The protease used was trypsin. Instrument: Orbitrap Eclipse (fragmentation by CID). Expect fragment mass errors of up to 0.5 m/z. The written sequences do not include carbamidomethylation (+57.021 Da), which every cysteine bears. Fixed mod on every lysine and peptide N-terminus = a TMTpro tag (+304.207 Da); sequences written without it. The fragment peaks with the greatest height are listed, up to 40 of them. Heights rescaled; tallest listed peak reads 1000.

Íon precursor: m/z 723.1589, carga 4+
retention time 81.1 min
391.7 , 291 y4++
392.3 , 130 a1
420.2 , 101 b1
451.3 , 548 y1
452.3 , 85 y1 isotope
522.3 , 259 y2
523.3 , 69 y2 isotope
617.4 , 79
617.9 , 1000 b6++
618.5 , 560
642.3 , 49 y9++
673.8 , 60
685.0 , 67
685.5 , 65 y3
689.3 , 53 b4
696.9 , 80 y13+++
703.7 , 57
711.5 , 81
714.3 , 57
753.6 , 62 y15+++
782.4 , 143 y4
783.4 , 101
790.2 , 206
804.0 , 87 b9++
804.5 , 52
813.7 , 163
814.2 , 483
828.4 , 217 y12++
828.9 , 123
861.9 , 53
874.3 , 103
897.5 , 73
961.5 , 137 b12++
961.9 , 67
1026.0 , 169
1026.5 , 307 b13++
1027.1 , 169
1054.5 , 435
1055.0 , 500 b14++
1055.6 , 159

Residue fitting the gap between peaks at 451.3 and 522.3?
The gap equals 71.0 and corresponds to alanine (A), which has a residue mass of 71.0.

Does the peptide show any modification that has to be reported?
No, there is none to report.

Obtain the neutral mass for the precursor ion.
Take the m/z, subtract 1.00728, multiply what remains by 4, and you get 2888.606 Da.

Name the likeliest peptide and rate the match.
DVLGLKPQFDAEEGPYAK
Confidence: confident
Runners-up: nothing close